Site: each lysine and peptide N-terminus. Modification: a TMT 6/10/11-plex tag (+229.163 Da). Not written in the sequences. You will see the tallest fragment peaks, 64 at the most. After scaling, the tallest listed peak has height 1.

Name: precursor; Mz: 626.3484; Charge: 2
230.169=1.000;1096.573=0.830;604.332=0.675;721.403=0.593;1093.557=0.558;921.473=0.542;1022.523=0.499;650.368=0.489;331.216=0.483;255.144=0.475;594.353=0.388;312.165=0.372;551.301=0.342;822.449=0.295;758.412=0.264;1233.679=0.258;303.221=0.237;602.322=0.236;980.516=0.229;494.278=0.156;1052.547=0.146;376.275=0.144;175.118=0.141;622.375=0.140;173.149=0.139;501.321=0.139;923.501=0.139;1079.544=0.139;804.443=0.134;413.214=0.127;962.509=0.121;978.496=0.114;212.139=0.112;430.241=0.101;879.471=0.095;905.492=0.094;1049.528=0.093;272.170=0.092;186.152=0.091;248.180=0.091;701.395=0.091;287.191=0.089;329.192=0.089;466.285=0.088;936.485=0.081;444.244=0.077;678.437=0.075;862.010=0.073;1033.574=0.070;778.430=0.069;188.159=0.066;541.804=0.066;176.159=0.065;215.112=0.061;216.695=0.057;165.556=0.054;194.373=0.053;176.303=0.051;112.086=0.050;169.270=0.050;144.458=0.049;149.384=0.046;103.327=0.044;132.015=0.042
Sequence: TYGVATTGPR (0.99)
Chemical formula: C52[13C]4H91N14[15N]O17
Theoretical neutral mass: 1250.6822 Da
Intensity explained: 55%
Ion assignments: 175.118 [y1], 272.170 [y2], 329.192 [y3], 430.241 [y4], 602.322 [y6], 701.395 [y7], 758.412 [y8], 921.473 [y9], 331.216 [b1], 494.278 [b2], 551.301 [b3], 650.368 [b4], 721.403 [b5], 822.449 [b6], 923.501 [b7], 980.516 [b8], 255.144 [y2-NH3], 312.165 [y3-NH3], 413.214 [y4-NH3], 804.443 [b6-H2O], 905.492 [b7-H2O], 962.509 [b8-H2O], 303.221 [a1], 466.285 [a2], 622.375 [a4], 112.086 [immonium R-NH3], 230.169 [intact tag]

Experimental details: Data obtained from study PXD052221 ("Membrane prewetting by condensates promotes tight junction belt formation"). The sample originates from Canis lupus familiaris. Experimental condition: strain: MDCK-II. Protease: trypsin. The mass spectrometer used for acquisition was Orbitrap Fusion Lumos.